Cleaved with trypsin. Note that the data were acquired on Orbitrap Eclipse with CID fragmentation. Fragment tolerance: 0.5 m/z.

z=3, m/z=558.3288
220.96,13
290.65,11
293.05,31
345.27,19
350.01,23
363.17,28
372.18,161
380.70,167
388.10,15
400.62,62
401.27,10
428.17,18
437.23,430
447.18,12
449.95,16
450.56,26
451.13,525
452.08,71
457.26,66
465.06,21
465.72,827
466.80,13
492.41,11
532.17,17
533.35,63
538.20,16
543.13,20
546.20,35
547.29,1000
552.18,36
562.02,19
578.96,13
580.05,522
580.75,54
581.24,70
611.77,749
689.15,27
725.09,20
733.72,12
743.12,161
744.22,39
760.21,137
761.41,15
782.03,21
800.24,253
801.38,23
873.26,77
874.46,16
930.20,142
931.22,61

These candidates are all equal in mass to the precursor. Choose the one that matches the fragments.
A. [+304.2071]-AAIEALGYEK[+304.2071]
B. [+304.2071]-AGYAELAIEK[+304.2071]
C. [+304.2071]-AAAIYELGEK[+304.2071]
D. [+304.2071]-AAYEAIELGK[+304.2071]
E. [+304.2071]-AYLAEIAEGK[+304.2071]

Answer A: [+304.2071]-AAIEALGYEK[+304.2071].

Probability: 0.99
Matched peaks:
b5²⁺ 380.70
y4²⁺ 400.62
b6²⁺ 437.23
y1 451.13
y1 13C 452.08
b7²⁺ 465.72
b8²⁺ 547.29
parent-H2O³⁺ 552.18
y2 580.05
b9²⁺ 611.77
b4 689.15
y3-H2O 725.09
y3 743.12
y3 13C 744.22
b5 760.21
y4 800.24
y4 13C 801.38
b6 873.26
b6 13C 874.46
b7 930.20
b7 13C 931.22